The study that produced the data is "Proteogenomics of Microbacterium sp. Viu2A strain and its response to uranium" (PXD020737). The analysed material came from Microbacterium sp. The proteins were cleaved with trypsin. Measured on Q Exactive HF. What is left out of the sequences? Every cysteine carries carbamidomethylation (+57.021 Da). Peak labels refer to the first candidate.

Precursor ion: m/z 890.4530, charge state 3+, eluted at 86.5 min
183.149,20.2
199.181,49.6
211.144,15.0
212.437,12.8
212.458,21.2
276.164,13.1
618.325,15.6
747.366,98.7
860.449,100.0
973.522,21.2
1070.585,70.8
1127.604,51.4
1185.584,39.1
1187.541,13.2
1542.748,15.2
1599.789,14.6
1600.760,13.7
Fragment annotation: 276.164 -> y2+ +TR | 618.325 -> y5+ +QDV | 747.366 -> y6+ +E | 860.449 -> y7+ +I | 973.522 -> y8+ +I | 1070.585 -> y9+ +P | 1127.604 -> y10+ +G | 1185.584 -> b12+ | 1542.748 -> b15+ +LDE | 1599.789 -> b16+ +G | 199.181 -> a2+ | 183.149 -> int. PI-CO | 211.144 -> int. PI
Match: LIGATAHYATADLDEGPIIEQDVTR
Match probability: 90%
Calculated mass: 2668.3344 Da
Precursor mass error: +1.0 ppm
Intensity explained: 90%
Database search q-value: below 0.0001
Precursor neutral mass: 2668.337 Da
Order not fixed by the main ion series: L1-D12, L13-E15, Q21-V23, T24-R25